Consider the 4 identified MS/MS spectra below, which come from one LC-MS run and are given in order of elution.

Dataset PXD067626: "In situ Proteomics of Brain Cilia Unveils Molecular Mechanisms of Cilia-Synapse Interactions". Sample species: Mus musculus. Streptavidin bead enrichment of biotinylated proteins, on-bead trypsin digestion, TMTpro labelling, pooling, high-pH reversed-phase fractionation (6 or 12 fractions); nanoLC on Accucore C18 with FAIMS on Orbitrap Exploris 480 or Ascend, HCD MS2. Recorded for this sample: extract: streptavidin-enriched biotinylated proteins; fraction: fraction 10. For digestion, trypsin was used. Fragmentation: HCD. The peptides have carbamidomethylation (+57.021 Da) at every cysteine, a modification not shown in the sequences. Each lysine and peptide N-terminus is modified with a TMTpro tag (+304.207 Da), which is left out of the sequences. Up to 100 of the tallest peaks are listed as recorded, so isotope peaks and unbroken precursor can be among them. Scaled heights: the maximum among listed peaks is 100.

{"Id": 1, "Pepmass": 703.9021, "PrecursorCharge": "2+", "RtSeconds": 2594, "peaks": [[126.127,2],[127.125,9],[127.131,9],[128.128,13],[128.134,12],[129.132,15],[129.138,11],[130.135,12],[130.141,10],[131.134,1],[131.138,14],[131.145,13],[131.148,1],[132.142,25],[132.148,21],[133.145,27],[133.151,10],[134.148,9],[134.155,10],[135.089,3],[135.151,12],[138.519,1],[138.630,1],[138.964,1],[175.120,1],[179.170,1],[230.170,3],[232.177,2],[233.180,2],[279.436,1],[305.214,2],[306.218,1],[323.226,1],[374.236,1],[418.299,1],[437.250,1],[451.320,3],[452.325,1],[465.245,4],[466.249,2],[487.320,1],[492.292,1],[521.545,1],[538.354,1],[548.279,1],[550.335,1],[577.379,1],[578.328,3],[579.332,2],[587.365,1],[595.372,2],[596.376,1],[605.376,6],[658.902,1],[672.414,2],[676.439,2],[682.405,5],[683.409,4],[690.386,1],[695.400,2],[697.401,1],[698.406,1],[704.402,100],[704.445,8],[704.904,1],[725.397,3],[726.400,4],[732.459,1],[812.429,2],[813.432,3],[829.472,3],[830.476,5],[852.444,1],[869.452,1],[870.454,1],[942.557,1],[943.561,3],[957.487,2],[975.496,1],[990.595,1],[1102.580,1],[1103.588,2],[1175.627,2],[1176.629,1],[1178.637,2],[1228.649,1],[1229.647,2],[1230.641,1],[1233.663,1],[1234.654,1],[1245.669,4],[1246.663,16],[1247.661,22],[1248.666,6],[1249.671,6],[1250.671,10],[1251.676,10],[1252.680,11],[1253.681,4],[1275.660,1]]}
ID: CLFSGSK [very strong, 99%]
Fragment matches: reporter at 126.127; reporter at 127.125; reporter at 127.131; reporter at 128.128; reporter at 128.134; reporter at 129.132; reporter at 129.138; reporter at 130.135; reporter at 130.141; reporter at 131.134; reporter at 131.138; reporter at 131.145; reporter at 131.148; reporter at 132.142; reporter at 132.148; reporter at 133.145; reporter at 133.151; reporter at 134.148; reporter at 134.155; reporter at 135.151; intact tag at 305.214; intact tag iso1 at 306.218; a1 at 437.250; y1 at 451.320; y1 iso1 at 452.325; b1 at 465.245; b1 iso1 at 466.249; y2 at 538.354; a2 at 550.335; b2 at 578.328; b2 iso1 at 579.332; y3 at 595.372; y3 iso1 at 596.376; y4 at 682.405; y4 iso1 at 683.409; a3 at 697.401; a3 iso1 at 698.406; b3 at 725.397; b4 at 812.429; y5 at 829.472; b5 at 869.452; y6 at 942.557

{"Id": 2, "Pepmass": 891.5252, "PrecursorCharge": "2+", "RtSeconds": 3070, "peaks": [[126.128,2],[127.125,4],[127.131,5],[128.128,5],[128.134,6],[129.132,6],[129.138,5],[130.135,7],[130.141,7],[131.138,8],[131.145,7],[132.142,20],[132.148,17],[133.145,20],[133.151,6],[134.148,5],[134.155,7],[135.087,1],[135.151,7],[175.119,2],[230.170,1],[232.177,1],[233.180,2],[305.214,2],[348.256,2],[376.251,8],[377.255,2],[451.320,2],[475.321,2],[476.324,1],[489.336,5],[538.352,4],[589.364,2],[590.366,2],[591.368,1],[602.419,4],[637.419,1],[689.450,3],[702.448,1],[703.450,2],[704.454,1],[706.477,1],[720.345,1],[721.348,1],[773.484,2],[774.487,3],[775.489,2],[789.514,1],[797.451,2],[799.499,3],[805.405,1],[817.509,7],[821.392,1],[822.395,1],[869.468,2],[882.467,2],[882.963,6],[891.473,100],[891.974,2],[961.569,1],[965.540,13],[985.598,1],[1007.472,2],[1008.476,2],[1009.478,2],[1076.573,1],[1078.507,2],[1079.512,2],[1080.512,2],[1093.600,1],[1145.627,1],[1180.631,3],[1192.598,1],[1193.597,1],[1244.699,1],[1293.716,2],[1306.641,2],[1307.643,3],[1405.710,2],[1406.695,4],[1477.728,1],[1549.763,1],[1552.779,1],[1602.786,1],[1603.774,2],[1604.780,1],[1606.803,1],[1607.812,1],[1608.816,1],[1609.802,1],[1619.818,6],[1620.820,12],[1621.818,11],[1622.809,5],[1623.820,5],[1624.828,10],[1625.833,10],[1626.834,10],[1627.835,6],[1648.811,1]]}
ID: AILSQPACVSK [very strong, 99%]
Fragment matches: reporter at 126.128; reporter at 127.125; reporter at 127.131; reporter at 128.128; reporter at 128.134; reporter at 129.132; reporter at 129.138; reporter at 130.135; reporter at 130.141; reporter at 131.138; reporter at 131.145; reporter at 132.142; reporter at 132.148; reporter at 133.145; reporter at 133.151; reporter at 134.148; reporter at 134.155; reporter at 135.151; intact tag at 305.214; a1 at 348.256; b1 at 376.251; b1 iso1 at 377.255; y1 at 451.320; b2 at 489.336; y2 at 538.352; b3 at 602.419; y3 at 637.419; b4 at 689.450; a5 at 789.514; y4 at 797.451; b5-H2O at 799.499; b5 at 817.509; y6 at 965.540; b7 at 985.598; y7-NH3 at 1076.573; y7 at 1093.600; b8 at 1145.627; y8 at 1180.631; b9 at 1244.699; y9 at 1293.716

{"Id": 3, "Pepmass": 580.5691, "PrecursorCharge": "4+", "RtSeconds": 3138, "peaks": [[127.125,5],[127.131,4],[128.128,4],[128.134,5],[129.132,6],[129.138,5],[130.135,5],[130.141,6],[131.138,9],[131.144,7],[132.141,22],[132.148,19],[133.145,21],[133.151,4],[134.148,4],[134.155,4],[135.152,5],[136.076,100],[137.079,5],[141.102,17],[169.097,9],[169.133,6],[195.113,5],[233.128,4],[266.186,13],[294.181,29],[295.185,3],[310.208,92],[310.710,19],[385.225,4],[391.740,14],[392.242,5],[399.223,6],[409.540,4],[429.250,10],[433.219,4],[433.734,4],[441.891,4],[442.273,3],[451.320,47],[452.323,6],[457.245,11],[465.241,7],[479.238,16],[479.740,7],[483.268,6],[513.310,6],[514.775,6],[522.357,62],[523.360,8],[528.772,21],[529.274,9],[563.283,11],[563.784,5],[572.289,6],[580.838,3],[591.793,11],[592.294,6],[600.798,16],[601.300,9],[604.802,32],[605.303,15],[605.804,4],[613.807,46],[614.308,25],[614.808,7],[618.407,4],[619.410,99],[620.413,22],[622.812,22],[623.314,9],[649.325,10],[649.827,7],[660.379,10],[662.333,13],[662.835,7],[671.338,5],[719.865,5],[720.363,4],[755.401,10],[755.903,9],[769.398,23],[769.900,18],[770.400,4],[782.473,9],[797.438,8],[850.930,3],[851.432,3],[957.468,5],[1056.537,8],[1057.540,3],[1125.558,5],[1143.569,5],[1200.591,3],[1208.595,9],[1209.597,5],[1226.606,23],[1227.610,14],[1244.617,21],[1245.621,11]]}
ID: HAFHCVSTPPVYPAK [very strong, 99%]
Fragment matches: reporter at 127.125; reporter at 127.131; reporter at 128.128; reporter at 128.134; reporter at 129.132; reporter at 129.138; reporter at 130.135; reporter at 130.141; reporter at 131.138; reporter at 131.144; reporter at 132.141; reporter at 132.148; reporter at 133.145; reporter at 133.151; reporter at 134.148; reporter at 134.155; reporter at 135.152; imm Y at 136.076; imm Y iso1 at 137.079; int. PA-CO at 141.102; int. PA at 169.097; int. PP at 195.113; int. PPV at 294.181; int. PPV iso1 at 295.185; y3(2+) at 310.208; y3(2+) iso1 at 310.710; y4(2+) at 391.740; y4(2+) iso1 at 392.242; b4(2+) at 399.223; b1 at 442.273; y1 at 451.320; y1 iso1 at 452.323; int. PPVY at 457.245; b5(2+) at 479.238; b5(2+) iso1 at 479.740; b2 at 513.310; y2 at 522.357; y2 iso1 at 523.360; b6(2+) at 528.772; b6(2+) iso1 at 529.274; b7-H2O(2+) at 563.283; b7-H2O(2+) iso1 at 563.784; b7(2+) at 572.289; b8-H2O(2+) at 613.807; b8-H2O(2+) iso1 at 614.308; b8-H2O(2+) iso2 at 614.808; y3 at 619.410; y3 iso1 at 620.413; b8(2+) at 622.812; b8(2+) iso1 at 623.314; b3 at 660.379; b9-H2O(2+) at 662.333; b9-H2O(2+) iso1 at 662.835; b9(2+) at 671.338; b10(2+) at 719.865; b10(2+) iso1 at 720.363; b11(2+) at 769.398; b11(2+) iso1 at 769.900; b11(2+) iso2 at 770.400; y4 at 782.473; b4 at 797.438; b12(2+) at 850.930; b12(2+) iso1 at 851.432; b5 at 957.468; b6 at 1056.537; b6 iso1 at 1057.540; b7-H2O at 1125.558; b7 at 1143.569; b8-H2O at 1226.606; b8-H2O iso1 at 1227.610; b8 at 1244.617; b8 iso1 at 1245.621

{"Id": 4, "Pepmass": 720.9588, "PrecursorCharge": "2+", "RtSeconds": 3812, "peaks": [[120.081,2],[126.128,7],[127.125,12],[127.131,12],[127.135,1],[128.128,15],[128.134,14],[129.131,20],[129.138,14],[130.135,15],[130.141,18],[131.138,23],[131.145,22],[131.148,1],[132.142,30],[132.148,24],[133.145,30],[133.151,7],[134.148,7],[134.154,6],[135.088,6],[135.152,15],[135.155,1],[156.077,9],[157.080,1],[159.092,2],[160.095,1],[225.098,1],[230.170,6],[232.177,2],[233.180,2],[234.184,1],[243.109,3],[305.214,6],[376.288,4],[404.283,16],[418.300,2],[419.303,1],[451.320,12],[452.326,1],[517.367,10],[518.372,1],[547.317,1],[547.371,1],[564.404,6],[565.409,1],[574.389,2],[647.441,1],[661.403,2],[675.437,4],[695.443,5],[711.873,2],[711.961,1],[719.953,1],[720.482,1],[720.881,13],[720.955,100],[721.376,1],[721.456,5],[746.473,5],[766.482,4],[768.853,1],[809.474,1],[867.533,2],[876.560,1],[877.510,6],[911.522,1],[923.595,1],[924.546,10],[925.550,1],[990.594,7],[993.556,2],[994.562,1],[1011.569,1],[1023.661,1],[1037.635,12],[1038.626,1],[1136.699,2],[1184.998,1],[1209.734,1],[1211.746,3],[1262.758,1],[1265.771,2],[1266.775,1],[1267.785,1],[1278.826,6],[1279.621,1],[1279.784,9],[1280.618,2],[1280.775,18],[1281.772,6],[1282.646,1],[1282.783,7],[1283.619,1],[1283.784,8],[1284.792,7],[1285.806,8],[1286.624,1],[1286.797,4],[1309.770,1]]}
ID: VIGTAMIK [very strong, 99%]
Fragment matches: reporter at 126.128; reporter at 127.125; reporter at 127.131; reporter at 127.135; reporter at 128.128; reporter at 128.134; reporter at 129.131; reporter at 129.138; reporter at 130.135; reporter at 130.141; reporter at 131.138; reporter at 131.145; reporter at 131.148; reporter at 132.142; reporter at 132.148; reporter at 133.145; reporter at 133.151; reporter at 134.148; reporter at 134.154; reporter at 135.152; reporter at 135.155; intact tag at 305.214; a1 at 376.288; b1 at 404.283; y1 at 451.320; y1 iso1 at 452.326; b2 at 517.367; b2 iso1 at 518.372; y2 at 564.404; y2 iso1 at 565.409; b3 at 574.389; a4 at 647.441; b4 at 675.437; y3 at 695.443; p(2+) at 720.955; p(2+) iso1 at 721.456; b5 at 746.473; y4 at 766.482; y5 at 867.533; b6 at 877.510; y6 at 924.546; y6 iso1 at 925.550; b7 at 990.594; y7 at 1037.635